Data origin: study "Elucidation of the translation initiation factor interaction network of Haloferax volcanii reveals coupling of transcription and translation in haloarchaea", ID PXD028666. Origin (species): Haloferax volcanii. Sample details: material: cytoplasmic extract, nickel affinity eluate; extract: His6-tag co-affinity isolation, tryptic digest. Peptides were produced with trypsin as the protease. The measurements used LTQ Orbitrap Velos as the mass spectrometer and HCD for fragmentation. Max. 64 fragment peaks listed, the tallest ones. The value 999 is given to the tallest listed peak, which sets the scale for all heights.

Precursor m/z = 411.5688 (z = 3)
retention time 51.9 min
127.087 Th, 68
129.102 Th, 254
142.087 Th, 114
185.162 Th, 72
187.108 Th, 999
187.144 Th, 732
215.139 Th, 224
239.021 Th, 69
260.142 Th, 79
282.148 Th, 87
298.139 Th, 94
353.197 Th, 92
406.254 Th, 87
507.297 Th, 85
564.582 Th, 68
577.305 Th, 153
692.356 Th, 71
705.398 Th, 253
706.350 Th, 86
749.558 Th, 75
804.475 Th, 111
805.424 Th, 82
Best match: DVTIVPTTMKK (good, 90%)
Mods: none; Mass error: -0.0 ppm; Matched intensity: 76%; Bonds covered: 4 of 10; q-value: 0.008; Protein: Putative nickel insertion protein (larC, A0A8T5C467); Organism: Haloferax volcanii; Observed mass: 1231.685 Da; Residues whose order the peaks leave open: D1-I4, P6-T7, M9-K11
Peak annotations:
y3 406.25
y4 507.30
y6 705.40
y6++ 353.20
y7 804.48
y1-H2O 129.10
b3-H2O 298.14
a2 187.11
internal-TI-CO 187.14
internal-TI 215.14
internal-MK 260.14